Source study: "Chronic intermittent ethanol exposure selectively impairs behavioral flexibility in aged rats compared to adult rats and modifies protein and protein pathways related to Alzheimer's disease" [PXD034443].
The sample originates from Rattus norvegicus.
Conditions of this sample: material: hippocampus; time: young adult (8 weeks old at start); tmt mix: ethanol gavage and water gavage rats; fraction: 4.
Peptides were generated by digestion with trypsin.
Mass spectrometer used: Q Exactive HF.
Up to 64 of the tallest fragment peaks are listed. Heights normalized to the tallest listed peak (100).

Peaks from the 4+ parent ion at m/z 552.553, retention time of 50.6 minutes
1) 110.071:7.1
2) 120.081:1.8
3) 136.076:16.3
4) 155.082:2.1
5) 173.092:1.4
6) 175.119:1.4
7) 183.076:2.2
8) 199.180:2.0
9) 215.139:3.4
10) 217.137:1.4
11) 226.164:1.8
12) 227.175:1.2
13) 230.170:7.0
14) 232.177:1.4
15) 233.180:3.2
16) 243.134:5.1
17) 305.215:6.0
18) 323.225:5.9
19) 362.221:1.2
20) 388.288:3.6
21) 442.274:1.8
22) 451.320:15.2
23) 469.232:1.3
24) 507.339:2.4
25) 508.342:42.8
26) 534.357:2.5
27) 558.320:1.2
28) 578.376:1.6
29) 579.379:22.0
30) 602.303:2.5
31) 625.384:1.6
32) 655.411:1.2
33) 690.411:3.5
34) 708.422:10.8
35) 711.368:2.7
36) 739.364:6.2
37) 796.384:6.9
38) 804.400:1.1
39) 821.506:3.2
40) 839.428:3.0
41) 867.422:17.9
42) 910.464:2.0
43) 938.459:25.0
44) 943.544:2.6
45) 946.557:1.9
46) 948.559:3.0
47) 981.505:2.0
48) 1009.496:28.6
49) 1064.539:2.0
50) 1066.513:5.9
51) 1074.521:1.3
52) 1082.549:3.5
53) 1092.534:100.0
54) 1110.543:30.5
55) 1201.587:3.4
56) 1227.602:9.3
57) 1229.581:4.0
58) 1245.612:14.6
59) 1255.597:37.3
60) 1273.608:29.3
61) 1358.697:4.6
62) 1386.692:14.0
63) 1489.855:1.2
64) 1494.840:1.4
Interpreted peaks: y1 +K[TMTpro] (451.320); y1 2+ (226.164); y2 +G (508.342); y3 +A (579.379); y4 +E (708.422); y5 +L (821.506); b1 +[TMTpro]-H (442.274); b2 +C[Carbamidomethyl] (602.303); b3 +H (739.364); b4 +G (796.384); b5 +A (867.422); b6 +A (938.459); b7 +A (1009.496); b8 +T (1110.543); b9 +Y (1273.608); b10 +I (1386.692); y4-H2O (690.411); b8-H2O (1092.534); b9-H2O (1255.597); a3 (711.368); a5 (839.428); a6 (910.464); a7 (981.505); a8 (1082.549); a9 (1245.612); a10 (1358.697); int AT-H2O (155.082); int AT (173.092); int IL-CO (199.180); int LE-CO (215.139); int IL (227.175); int LE (243.134); immonium H (110.071); immonium Y (136.076); whole tag (305.215)
Assignment: [TMTpro]-HC[Carbamidomethyl]HGAAATYILEAGK[TMTpro]
How sure: confident
Modifications: a TMTpro tag on the N-terminus, carbamidomethylation on C2 and a TMTpro tag on K15; Elemental formula: C85[13C]14H157N23[15N]4O27S; Monoisotopic mass: 2206.1814 Da; Intensity explained: 86%; Bond coverage: 14 of 14; Protein match: COMM domain-containing protein 3 (Commd3, Q6P9U3); Taxon: Rattus norvegicus; Neutral mass: 2206.183 Da; Order not fixed by the main ion series: none